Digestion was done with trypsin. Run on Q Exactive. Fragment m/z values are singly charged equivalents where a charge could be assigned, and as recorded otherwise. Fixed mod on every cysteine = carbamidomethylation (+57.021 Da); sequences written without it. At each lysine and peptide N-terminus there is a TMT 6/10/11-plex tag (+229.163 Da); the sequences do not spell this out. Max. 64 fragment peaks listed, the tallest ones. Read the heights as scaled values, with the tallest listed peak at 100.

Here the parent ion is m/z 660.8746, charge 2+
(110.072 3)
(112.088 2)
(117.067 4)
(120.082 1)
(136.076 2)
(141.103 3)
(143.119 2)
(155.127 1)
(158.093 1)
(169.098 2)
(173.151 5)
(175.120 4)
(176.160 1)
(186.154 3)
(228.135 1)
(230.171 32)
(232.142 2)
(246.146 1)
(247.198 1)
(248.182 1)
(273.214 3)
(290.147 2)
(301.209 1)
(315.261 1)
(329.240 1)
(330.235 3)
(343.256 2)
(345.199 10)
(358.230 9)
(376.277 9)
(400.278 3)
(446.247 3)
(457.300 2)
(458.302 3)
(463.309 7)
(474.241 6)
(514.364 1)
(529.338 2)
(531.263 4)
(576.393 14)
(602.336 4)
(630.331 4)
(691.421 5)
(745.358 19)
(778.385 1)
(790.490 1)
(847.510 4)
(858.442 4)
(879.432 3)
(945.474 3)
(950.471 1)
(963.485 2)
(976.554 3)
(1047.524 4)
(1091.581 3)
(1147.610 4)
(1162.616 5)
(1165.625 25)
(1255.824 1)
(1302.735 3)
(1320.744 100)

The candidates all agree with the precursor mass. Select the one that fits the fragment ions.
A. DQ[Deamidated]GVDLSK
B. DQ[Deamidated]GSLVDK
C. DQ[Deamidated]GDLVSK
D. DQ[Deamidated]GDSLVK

Candidate A. Ion types: b and y; matched: 14 for A, 8 for B, 10 for C and 8 for D.

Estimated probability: 99%
Peak labels: y1 = 376.277; y2 = 463.309; y3 = 576.393; y4 = 691.421; y5 = 790.490; y6 = 847.510; y7 = 976.554; b1 = 345.199; b2 = 474.241; b3 = 531.263; b4 = 630.331; b5 = 745.358; b6 = 858.442; b7 = 945.474; a2 = 446.247; a4 = 602.336; p = 1320.744; whole tag = 230.171